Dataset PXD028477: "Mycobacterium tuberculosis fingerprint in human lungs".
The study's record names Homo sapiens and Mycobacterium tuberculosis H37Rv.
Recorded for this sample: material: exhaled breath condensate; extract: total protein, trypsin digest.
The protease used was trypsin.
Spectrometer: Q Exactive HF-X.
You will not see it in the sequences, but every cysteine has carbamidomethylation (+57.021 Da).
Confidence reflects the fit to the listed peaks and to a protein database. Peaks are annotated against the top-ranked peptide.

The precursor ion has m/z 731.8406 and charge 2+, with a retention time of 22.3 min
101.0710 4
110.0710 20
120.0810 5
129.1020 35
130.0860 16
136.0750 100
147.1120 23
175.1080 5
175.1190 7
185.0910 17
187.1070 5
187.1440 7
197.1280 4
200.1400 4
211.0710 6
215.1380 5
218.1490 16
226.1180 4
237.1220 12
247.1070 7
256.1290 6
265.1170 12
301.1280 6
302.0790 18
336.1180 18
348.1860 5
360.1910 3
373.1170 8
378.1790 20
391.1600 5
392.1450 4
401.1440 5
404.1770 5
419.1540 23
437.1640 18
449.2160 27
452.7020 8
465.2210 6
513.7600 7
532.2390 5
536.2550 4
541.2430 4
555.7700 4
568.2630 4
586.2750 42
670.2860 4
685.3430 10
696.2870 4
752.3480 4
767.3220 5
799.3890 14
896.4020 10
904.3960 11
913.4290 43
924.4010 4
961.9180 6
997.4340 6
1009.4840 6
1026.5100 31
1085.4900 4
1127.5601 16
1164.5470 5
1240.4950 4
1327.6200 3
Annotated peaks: 147.11 y1 +K, 218.15 y2 +A, 378.18 y3 +C, 449.22 y4 +A, 586.28 y5 +H, 685.34 y6 +V, 799.39 y7 +N, 913.43 y8 +N, 1026.51 y9 +L, 513.76 y9++, 1127.56 y10 +T, 336.12 b3 +GDY, 437.16 b4 +T, 1085.49 b10, 129.10 y1-H2O, 130.09 y1-NH3, 200.14 y2-H2O, 896.40 y8-NH3, 1009.48 y9-NH3, 555.77 y10-NH3++, 419.15 b4-H2O, 532.24 b5-H2O, 997.43 b9-NH3, 187.14 int(TL-CO), 197.13 int(TL-H2O), 215.14 int(TL), 237.12 int(YT-CO), 247.11 int(YT-H2O), 265.12 int(YT), 465.22 int(NNVH), 110.07 imm(H), 136.08 imm(Y)
Top hit: GDYTLNNVHACAK, probability 99%
Error: -0.3 ppm
Explained intensity: 75%
Bond coverage: 10 of 12
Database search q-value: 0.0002
Protein match: Complement component C8 beta chain (C8B, P07358)
Precursor neutral mass: 1461.667 Da
Stretches of unproven order: G1-Y3